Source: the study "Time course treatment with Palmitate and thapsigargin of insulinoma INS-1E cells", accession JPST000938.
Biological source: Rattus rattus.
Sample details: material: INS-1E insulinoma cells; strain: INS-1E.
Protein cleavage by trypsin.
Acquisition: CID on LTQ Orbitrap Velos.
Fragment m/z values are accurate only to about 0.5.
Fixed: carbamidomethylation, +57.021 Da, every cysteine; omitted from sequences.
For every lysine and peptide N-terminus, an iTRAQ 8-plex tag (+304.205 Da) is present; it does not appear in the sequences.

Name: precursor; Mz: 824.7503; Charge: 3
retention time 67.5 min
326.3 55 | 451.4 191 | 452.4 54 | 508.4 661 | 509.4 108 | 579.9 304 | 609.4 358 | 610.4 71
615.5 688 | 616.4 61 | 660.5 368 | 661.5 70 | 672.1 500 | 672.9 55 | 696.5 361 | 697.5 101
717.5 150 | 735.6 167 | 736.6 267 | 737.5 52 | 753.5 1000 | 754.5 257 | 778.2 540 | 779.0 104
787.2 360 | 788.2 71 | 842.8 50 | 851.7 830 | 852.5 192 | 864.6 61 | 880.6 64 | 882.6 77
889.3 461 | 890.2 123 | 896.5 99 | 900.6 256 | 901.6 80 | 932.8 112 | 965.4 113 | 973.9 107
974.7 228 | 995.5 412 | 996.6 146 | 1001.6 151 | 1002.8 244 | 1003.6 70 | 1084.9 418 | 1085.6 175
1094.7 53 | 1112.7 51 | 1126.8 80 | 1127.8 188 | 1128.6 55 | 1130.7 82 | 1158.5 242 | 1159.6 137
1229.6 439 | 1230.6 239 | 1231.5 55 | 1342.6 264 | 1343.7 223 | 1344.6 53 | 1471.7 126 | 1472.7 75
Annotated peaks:
mz,ion
753.5,y5
851.7,b12-H2O^2
615.5,b8^2
508.4,y2
778.2,b11-H2O^2
672.1,b9^2
889.3,b13^2
1229.6,b8
995.5,b6
696.5,y4
787.2,b11^2
609.4,y3
579.9,b7^2
736.6,b10^2
1342.6,b9
754.5,y5+i
900.6,y6
1002.8,b16-H2O^2 or y16-NH3^2
1158.5,b7
1230.6,b8+i
1343.7,b9+i
451.4,y1
735.6,y5-H2O
1001.6,y7
996.6,b6+i
1159.6,b7+i
1471.7,b10
932.8,b14^2
509.4,y2+i
973.9,b15-H2O^2
697.5,y4+i
896.5,b5
1130.7,y8
901.6,y6+i
1472.7,b10+i
610.4,y3+i
1112.7,y8-H2O
Hits:
  M[Oxidation]EEGEVYAIETFGSTGK - 99%
Mods: oxidation on M1 | Elemental formula: C94[13C]14H170N24[15N]2O37S | Precursor mass error: -2.4 ppm | Share of listed intensity explained: 78% | Backbone bonds with an ion: 12 of 16 | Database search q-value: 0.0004